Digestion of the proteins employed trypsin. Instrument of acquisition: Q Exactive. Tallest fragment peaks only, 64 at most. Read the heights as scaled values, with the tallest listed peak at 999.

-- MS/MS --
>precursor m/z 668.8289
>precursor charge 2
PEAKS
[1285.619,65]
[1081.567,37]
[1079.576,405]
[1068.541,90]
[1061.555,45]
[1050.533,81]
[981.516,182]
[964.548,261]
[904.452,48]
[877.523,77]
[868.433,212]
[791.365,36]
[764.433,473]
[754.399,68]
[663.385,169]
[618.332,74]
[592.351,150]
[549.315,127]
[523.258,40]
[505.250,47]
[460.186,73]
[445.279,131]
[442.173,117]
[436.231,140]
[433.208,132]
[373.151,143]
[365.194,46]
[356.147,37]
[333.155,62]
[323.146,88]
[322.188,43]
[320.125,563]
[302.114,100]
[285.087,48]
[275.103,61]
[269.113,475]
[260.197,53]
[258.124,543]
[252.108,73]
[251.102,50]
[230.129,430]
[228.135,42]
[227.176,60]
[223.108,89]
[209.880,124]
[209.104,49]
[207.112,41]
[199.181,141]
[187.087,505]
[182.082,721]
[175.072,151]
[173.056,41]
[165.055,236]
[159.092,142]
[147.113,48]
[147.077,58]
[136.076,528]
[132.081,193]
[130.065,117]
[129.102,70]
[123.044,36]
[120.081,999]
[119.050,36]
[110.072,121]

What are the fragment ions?
y1 182.082, y2 269.113, y3 356.147, y7 791.365, y8 904.452, b2 173.056, b3 320.125, b4 433.208, b8 868.433, b9 981.516, b10 1068.541, y2-H2O 251.102, b3-H2O 302.114, b10-H2O 1050.533, internal SS-CO 147.077, internal SS 175.072, internal LL-CO 199.181, internal AH 209.104, internal LL 227.176, internal NI 228.135, internal HN 252.108, internal LAH 322.188, internal AHN 323.146, internal HNI 365.194, internal LAHN 436.231, internal FLLA 445.279, imm H 110.072, imm F 120.081, imm Y 136.076

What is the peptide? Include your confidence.
DGFLLAHNISSY [secure, 99%]

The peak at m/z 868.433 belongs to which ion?
The peak at m/z 868.433 is assigned to b8, which represents the first 8 residues (DGFLLAHN), charge 1+.

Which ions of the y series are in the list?
y1, y2, y3, y7 and y8.